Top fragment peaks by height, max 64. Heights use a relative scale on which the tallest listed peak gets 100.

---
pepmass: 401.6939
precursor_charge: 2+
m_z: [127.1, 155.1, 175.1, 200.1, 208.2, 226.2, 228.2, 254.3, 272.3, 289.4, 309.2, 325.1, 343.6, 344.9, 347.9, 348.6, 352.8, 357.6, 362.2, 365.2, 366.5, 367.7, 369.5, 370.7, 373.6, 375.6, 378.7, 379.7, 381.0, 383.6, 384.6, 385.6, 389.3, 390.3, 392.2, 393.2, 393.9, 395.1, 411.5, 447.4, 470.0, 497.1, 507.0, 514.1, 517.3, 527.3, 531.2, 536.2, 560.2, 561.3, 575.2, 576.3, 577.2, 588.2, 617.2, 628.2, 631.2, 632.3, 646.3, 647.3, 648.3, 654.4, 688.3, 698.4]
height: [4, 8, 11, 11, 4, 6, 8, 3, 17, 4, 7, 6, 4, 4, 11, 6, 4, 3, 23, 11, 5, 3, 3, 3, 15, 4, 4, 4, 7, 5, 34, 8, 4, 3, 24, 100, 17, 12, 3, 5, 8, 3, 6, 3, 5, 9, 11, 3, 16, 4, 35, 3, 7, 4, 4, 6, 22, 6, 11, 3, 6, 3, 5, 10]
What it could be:
#1 GPAC(mmts)RPR 98%
Modifications: methylthio (MMTS) blocking on C4
Mass error: -0.7 ppm
Explained intensity: 19%
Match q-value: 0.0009
Protein's organism: Bemisia tabaci
Observed mass: 801.373 Da
Order taken from the database: G1-P2, C4-R5
Ions assigned: a(2) = 127.1 | b(2) = 155.1 | y(1) = 175.1 | b(3)-H2O = 208.2 | b(3) = 226.2 | b(5)-NH3 = 514.1 | b(5) = 531.2 | y(4)-NH3 = 560.2 | y(4)-NH3 M+1 = 561.3 | y(4) = 577.2 | b(6) = 628.2 | y(5)-NH3 = 631.2 | y(5)-NH3 M+1 = 632.3 | y(5) = 648.3

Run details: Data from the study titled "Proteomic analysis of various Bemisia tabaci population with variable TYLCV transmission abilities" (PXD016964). Sample organism: Bemisia tabaci. Conditions of this sample: material: whole adult insects; medium: cotton seedlings. Enzyme used for proteolysis: trypsin. Measurements were performed with LTQ Orbitrap Velos as the instrument. Low-resolution MS/MS; allow 0.5 m/z on fragment masses.